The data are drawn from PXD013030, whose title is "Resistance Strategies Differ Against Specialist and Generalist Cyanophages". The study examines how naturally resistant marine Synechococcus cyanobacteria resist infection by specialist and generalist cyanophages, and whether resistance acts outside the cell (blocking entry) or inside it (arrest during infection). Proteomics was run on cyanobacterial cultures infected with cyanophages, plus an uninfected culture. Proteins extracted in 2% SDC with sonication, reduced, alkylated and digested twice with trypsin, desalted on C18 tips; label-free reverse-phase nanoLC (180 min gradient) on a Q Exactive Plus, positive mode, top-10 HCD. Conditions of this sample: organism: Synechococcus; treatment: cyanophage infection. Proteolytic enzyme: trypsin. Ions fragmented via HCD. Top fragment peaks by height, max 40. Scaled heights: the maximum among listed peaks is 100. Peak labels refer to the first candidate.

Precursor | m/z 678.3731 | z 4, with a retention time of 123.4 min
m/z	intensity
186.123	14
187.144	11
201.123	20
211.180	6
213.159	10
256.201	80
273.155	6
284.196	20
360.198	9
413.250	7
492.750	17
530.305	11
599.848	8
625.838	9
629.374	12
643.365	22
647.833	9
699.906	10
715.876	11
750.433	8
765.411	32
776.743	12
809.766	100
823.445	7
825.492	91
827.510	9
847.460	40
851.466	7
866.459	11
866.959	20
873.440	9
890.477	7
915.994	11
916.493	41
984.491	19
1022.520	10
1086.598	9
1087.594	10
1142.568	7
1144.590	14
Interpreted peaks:
mz,ion
186.123,int GK
201.123,int LS
213.159,int LV
256.201,a2
273.155,int SGK
284.196,b2
360.198,y3
413.250,y8^2
530.305,y5
599.848,y12^2
629.374,y6
643.365,y13^2
647.833,b11-H2O^2
699.906,y14^2
750.433,y15^2
776.743,y22^3
809.766,y23^3
825.492,y8
847.460,y24^3
Peptide matches:
* [Carbamidomethyl]-LLVERPEDTTTLSTSGKPVVAVGQR (prob. 0.65)